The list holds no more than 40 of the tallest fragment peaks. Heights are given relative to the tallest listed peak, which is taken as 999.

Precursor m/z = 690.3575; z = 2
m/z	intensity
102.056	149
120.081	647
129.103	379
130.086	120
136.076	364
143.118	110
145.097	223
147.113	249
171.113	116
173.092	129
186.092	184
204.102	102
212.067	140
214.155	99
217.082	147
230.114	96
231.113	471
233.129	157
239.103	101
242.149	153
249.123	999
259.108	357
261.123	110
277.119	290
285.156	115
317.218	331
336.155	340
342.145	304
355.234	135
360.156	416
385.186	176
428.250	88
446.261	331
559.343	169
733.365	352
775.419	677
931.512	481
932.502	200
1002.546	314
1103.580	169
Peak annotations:
102.056,a1
120.081,immonium F
129.103,y1-H2O
130.086,y1-NH3
143.118,int GL-CO
145.097,int TA-CO
147.113,y1
171.113,int GL
173.092,int TA
217.082,int SE
230.114,int TAG
249.123,a2
259.108,b2-H2O
277.119,b2
317.218,y3
360.156,b3-H2O
428.250,y4-H2O
446.261,y4
559.343,y5
775.419,y7
931.512,y9
1002.546,y10
1103.580,y11
Proposed peptide: EFTAGVSEIEGLK
Assignment confidence: 0.99
Theoretical neutral mass: 1378.6980 Da
Precursor neutral mass: 1378.700 Da
Order not shown by the fragments: E1-F2, G5-V6, S7-E8, G11-L12

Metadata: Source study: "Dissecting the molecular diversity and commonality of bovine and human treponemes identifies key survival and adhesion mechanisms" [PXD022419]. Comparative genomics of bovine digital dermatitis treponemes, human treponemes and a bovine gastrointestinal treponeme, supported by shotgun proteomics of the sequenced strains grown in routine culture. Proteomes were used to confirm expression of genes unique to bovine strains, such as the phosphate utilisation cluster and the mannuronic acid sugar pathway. Recorded for this sample: organism: Treponema pedis; material: cell pellet. The sample was digested using trypsin. Measured on Q Exactive.